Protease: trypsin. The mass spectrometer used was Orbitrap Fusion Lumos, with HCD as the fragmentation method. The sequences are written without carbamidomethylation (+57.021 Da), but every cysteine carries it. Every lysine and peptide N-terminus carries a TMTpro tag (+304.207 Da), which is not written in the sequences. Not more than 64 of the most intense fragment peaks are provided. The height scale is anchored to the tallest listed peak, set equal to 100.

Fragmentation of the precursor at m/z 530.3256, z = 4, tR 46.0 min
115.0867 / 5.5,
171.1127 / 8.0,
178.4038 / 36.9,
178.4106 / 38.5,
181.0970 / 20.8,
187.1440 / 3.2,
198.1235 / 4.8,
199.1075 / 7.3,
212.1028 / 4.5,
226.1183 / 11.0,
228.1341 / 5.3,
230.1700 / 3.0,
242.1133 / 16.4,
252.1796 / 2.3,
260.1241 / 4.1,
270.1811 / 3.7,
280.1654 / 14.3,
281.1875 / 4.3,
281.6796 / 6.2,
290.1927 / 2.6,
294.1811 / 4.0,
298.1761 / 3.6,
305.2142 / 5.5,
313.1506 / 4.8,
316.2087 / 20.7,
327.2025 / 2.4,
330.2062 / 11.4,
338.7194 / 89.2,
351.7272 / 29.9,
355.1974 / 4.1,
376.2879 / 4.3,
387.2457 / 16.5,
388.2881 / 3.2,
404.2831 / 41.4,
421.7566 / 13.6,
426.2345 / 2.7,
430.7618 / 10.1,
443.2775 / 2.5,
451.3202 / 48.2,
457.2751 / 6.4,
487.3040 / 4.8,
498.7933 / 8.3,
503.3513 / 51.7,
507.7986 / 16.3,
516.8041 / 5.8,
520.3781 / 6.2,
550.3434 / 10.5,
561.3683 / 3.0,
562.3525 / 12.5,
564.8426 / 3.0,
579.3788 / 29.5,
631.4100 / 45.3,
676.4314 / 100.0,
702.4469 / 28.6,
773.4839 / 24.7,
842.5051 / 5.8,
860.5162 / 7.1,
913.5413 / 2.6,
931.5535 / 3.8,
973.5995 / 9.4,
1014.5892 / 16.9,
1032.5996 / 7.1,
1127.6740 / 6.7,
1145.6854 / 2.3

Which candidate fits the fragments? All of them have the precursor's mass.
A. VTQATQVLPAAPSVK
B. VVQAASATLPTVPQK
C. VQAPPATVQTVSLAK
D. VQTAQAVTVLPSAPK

B: VVQAASATLPTVPQK. How many b and y ions match? 6 for A, 16 for B, 2 for C and 2 for D.

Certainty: confident
Fragment matches: 171.11 -> PT-CO internal, 181.10 -> PT-H2O internal, 198.12 -> PQ-CO internal, 199.11 -> PT internal, 226.12 -> PQ internal, 228.13 -> VQ internal, 242.11 -> SAT-H2O internal, 260.12 -> SAT internal, 280.17 -> PTV-H2O internal, 281.68 -> y2-NH3++, 290.19 -> y2++, 298.18 -> PTV internal, 305.21 -> whole tag, 330.21 -> y3-NH3++, 338.72 -> y3++, 376.29 -> a1+, 404.28 -> b1+, 426.23 -> TVPQ internal, 451.32 -> y1+, 487.30 -> y6++, 503.35 -> b2+, 561.37 -> y2-H2O+, 562.35 -> y2-NH3+, 579.38 -> y2+, 631.41 -> b3+, 676.43 -> y3+, 702.45 -> b4+, 773.48 -> b5+, 842.51 -> b6-H2O+, 860.52 -> b6+, 913.54 -> b7-H2O+, 931.55 -> b7+, 973.60 -> y6+, 1014.59 -> b8-H2O+, 1032.60 -> b8+, 1127.67 -> b9-H2O+, 1145.69 -> b9+